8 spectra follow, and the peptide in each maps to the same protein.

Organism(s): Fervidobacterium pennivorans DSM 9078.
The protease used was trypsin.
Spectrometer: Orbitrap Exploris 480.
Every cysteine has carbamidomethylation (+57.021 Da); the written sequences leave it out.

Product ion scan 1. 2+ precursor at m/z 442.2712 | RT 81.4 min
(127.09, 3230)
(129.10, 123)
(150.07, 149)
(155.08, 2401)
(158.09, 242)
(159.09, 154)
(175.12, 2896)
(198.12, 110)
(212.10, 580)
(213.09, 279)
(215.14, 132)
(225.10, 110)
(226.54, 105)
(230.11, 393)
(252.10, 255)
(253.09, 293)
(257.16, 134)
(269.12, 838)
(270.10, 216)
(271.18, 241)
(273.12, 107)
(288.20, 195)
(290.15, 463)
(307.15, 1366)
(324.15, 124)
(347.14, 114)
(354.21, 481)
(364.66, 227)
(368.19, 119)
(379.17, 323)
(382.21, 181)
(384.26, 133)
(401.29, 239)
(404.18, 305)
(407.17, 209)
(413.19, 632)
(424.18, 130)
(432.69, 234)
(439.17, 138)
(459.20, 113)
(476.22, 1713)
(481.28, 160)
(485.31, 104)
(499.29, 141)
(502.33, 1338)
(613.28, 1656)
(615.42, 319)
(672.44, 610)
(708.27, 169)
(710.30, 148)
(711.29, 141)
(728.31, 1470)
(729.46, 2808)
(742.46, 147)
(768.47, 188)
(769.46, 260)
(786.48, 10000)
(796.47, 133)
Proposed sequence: PGGGITLLR
Match probability: 0.99
Interpreted peaks: 786.48 y8, 127.09 a2, 175.12 y1, 729.46 y7, 155.08 b2, 502.33 y4, 269.12 b4, 672.44 y6, 212.10 b3, 354.21 a5, 615.42 y5, 769.46 y8-NH3, 158.09 y1-NH3, 271.18 y2-NH3, 401.29 y3, 288.20 y2, 768.47 y8-H2O, 382.21 b5, 384.26 y3-NH3, 215.14 internal-IT, 485.31 y4-NH3

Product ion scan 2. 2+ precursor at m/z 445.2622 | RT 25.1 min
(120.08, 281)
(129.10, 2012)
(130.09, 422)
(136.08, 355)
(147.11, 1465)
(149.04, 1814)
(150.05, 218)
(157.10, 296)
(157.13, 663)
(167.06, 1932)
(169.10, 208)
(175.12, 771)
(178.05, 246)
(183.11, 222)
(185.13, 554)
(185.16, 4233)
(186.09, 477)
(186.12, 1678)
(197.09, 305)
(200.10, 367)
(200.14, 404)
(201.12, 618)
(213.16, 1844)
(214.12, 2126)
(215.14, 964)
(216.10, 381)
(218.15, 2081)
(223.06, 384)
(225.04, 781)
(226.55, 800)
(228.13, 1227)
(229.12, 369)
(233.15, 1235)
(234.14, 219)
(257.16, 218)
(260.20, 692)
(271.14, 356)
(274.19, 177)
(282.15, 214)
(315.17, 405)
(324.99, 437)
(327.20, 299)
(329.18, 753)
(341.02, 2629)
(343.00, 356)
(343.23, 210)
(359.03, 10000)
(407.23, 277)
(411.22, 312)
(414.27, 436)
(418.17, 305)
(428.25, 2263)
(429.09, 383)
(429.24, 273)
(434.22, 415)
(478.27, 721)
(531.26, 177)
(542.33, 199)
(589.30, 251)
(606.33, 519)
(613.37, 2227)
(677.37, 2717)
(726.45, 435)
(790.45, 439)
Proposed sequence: VLAQAM[Oxidation]IK
Match probability: 0.99
Interpreted peaks: 185.16 a2, 677.37 y6, 613.37 y6-CH4SO, 129.10 y1-H2O, 213.16 b2, 147.11 y1, 478.27 y4, 260.20 y2, 606.33 y5, 790.45 y7, 414.27 y4-CH4SO, 726.45 y7-CH4SO, 130.09 y1-NH3, 271.14 internal-AQA, 418.17 internal-AQAM[Oxidation], 407.23 y3, 589.30 y5-NH3, 343.23 y3-CH4SO, 542.33 y5-CH4SO

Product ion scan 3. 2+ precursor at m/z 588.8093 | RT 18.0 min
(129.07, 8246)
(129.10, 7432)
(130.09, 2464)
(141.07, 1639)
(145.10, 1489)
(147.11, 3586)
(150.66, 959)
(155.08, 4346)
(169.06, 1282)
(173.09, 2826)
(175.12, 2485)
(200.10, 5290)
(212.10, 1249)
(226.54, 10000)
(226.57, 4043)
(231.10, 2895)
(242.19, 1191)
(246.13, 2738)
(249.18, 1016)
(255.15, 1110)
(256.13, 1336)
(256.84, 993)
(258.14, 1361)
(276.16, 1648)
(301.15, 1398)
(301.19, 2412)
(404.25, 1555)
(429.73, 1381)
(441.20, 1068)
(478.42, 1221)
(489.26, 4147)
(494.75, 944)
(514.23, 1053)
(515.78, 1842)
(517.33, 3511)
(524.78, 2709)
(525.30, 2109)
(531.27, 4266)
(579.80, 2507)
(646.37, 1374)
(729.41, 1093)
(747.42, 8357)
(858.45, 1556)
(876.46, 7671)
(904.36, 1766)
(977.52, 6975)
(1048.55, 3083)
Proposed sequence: GAATETELKEK
Match probability: 0.99
Interpreted peaks: 747.42 y6, 129.07 b2, 876.46 y7, 129.10 y1-H2O, 977.52 y8, 200.10 b3, 155.08 internal-AT-H2O, 489.26 y8²⁺, 147.11 y1, 517.33 y4, 1048.55 y9, 231.10 internal-TE, 173.09 internal-AT, 524.78 y9²⁺, 579.80 p-H2O²⁺, 130.09 y1-NH3, 515.78 y9-H2O²⁺, 276.16 y2, 858.45 y7-H2O, 404.25 y3, 145.10 internal-AT-CO, 301.15 b4, 429.73 y7-H2O²⁺, 258.14 y2-H2O, 242.19 internal-LK, 729.41 y6-H2O

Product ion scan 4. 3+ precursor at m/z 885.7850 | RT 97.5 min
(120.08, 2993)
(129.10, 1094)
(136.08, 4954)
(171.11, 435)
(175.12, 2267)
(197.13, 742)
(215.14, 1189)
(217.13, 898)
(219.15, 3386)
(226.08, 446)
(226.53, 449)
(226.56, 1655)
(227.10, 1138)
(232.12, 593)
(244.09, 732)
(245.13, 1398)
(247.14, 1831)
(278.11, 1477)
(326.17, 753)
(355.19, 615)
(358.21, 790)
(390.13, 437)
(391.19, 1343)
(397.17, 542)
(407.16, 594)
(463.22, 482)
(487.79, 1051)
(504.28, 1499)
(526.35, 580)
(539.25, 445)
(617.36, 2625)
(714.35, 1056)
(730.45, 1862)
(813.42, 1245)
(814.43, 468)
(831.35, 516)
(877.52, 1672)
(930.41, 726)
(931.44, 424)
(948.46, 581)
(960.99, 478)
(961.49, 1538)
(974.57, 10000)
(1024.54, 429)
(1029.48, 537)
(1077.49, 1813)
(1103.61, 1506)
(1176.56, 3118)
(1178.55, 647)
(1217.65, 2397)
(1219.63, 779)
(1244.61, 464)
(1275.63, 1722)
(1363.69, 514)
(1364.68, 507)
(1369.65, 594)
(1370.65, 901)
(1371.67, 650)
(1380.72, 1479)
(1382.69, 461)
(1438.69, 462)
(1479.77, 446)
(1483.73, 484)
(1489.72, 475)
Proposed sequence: FVTDPEKMEVVYNEPFILITDR
Match probability: 0.99
Interpreted peaks: 974.57 y8, 136.08 immonium Y, 219.15 a2, 1176.56 b10, 120.08 immonium F, 617.36 y5, 1217.65 y10, 175.12 y1, 730.45 y6, 247.14 b2, 1077.49 b9, 1275.63 b11, 877.52 y7, 1103.61 y9, 504.28 y4, 1380.72 y11, 278.11 internal-YN, 245.13 internal-PF, 391.19 y3, 215.14 internal-IT, 227.10 internal-PE, 714.35 internal-PEKMEV, 487.79 y8²⁺, 217.13 internal-PF-CO, 358.21 internal-PFI, 197.13 internal-IT-H2O, 244.09 internal-NE, 355.19 internal-PEK, 407.16 internal-YNE, 1363.69 y11-NH3, 463.22 b4, 1438.69 b12, 1479.77 y12, 226.08 internal-NE-H2O, 539.25 b9²⁺

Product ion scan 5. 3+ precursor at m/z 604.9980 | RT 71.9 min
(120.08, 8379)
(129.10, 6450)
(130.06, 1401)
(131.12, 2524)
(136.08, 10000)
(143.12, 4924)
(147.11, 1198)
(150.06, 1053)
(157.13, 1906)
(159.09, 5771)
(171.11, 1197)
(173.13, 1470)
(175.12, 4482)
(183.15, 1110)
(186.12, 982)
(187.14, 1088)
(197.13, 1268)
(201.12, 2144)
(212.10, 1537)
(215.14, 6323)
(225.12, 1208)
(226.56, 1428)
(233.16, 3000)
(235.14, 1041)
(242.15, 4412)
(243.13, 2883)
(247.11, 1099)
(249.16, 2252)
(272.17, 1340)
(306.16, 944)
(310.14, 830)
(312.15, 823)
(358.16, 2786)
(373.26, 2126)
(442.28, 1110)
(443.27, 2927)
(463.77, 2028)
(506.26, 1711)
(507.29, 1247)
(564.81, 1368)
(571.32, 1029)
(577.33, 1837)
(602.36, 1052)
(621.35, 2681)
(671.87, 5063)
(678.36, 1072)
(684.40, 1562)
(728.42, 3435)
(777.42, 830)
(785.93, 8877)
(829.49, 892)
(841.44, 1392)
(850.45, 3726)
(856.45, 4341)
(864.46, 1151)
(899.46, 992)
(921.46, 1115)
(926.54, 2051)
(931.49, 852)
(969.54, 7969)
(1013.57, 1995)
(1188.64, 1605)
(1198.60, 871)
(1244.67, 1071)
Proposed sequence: LEDLTLQDLGRADVVR
Match probability: 0.99
Interpreted peaks: 785.93 y14²⁺, 215.14 a2, 671.87 y12²⁺, 175.12 y1, 850.45 y15²⁺, 728.42 y13²⁺, 443.27 y8²⁺, 243.13 b2, 358.16 b3, 621.35 y11²⁺, 373.26 y3, 841.44 y15-H2O²⁺, 564.81 y10²⁺, 225.12 b2-H2O, 777.42 y14-NH3²⁺

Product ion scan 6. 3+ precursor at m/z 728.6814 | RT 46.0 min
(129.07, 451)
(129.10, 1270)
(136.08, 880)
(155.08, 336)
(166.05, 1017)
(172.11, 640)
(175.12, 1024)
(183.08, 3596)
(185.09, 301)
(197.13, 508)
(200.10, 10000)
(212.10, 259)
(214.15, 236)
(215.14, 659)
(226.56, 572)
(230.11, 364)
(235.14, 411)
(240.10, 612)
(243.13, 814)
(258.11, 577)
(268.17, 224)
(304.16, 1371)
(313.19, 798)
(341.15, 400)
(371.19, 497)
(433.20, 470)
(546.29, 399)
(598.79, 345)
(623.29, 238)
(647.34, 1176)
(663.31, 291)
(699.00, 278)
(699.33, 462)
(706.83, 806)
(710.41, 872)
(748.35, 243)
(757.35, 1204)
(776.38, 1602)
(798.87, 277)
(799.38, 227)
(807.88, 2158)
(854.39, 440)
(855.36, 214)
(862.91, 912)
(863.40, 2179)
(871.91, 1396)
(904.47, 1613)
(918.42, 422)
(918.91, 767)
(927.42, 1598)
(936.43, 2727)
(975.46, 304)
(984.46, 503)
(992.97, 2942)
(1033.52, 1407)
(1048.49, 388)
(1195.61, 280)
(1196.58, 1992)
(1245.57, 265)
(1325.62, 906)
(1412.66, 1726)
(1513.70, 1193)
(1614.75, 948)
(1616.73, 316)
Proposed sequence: AQIEQTTSEYEKETLQ[Deamidated]ER
Match probability: 0.99
Interpreted peaks: 200.10 b2, 183.08 b2-NH3, 992.97 y16²⁺, 936.43 y15²⁺, 863.40 y14-NH3²⁺, 807.88 y13²⁺, 1196.58 y9, 1412.66 y11, 904.47 y7, 776.38 y6, 927.42 y15-H2O²⁺, 1033.52 y8, 871.91 y14²⁺, 304.16 y2, 757.35 y12²⁺, 1513.70 y12, 647.34 y5, 175.12 y1, 1614.75 y13, 862.91 y14-H2O²⁺, 1325.62 y10, 136.08 immonium Y, 243.13 internal-IE, 706.83 y11²⁺, 313.19 b3, 215.14 internal-TL, 172.11 a2, 240.10 internal-EQ-H2O, 258.11 internal-EQ, 197.13 internal-TL-H2O, 984.46 y16-NH3²⁺, 371.19 internal-QIE, 433.20 y3, 546.29 y4, 1048.49 y17-NH3²⁺, 230.11 internal-QT, 598.79 y9²⁺, 663.31 y10²⁺, 798.87 y13-H2O²⁺, 212.10 internal-QT-H2O, 748.35 y12-H2O²⁺

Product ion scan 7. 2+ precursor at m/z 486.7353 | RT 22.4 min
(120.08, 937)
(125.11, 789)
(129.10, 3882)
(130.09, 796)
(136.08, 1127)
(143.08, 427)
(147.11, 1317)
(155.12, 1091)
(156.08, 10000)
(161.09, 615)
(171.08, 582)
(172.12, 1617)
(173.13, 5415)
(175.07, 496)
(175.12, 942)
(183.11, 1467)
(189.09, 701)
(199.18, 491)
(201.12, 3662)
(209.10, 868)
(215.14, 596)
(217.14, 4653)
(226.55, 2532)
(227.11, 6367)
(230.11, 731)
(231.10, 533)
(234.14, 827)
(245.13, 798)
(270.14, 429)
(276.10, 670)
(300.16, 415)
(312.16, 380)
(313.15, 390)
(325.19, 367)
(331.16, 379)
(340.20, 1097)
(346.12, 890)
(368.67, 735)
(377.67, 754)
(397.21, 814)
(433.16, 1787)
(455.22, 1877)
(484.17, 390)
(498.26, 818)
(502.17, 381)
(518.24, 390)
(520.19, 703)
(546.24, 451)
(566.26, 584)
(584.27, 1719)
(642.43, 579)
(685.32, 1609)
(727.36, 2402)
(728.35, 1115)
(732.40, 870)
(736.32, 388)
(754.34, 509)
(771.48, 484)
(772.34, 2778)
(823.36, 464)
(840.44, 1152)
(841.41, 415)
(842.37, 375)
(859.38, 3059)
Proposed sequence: LSSTEDIAH
Match probability: 0.99
Interpreted peaks: 156.08 y1, 227.11 y2, 173.13 a2, 201.12 b2, 859.38 y8, 772.34 y7, 455.22 y4, 433.16 internal-STED, 584.27 y5, 685.32 y6, 183.11 b2-H2O, 728.35 b7-H2O, 340.20 y3, 346.12 internal-TED, 209.10 y2-H2O, 377.67 y7-H2O²⁺, 189.09 internal-ST, 161.09 internal-ST-CO, 566.26 y5-H2O, 171.08 internal-ST-H2O, 231.10 internal-TE, 754.34 y7-H2O, 175.07 internal-SS, 270.14 b3-H2O, 518.24 b5

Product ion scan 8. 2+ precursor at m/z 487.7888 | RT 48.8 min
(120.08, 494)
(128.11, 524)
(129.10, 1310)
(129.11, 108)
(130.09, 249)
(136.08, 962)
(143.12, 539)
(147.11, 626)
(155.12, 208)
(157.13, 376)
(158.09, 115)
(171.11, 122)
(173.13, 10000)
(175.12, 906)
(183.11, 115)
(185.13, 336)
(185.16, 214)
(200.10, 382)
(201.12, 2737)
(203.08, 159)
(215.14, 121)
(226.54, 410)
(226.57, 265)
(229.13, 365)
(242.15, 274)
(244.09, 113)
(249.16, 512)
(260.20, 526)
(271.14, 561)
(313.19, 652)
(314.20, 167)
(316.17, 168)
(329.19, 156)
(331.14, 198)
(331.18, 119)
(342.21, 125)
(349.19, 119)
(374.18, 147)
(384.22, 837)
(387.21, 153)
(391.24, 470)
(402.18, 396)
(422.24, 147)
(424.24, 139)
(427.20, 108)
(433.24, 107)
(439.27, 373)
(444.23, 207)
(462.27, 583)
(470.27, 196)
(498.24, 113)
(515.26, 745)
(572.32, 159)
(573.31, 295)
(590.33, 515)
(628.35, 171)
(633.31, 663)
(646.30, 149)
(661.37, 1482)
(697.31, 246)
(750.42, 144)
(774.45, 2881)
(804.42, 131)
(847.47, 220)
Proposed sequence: TVLAQAMIK
Match probability: 0.99
Interpreted peaks: 173.13 a2, 774.45 y7, 201.12 b2, 661.37 y6, 129.10 y1-H2O, 384.22 internal-LAQA, 313.19 internal-LAQ, 147.11 y1, 462.27 y4, 271.14 internal-AQA, 260.20 y2, 590.33 y5, 391.24 y3, 402.18 internal-AQAM, 200.10 internal-AQ, 157.13 internal-LA-CO, 185.13 internal-LA, 573.31 y5-NH3, 130.09 y1-NH3, 444.23 internal-QAMI, 331.14 internal-QAM, 316.17 internal-AMI, 314.20 b3, 203.08 internal-AM, 183.11 b2-H2O

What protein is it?
Chaperonin GroEL (groEL, H9U9J6).

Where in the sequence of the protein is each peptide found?
TVLAQAMIK (92-100), VLAQAMIK (93-100), LSSTEDIAH (137-145), FVTDPEKMEVVYNEPFILITDR (202-223), LEDLTLQDLGRADVVR (307-322), AQIEQTTSEYEKETLQER (349-366), GAATETELKEK (380-390), PGGGITLLR (411-419).

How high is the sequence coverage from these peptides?
The peptides include 94 of the 538 residues of the protein (17%).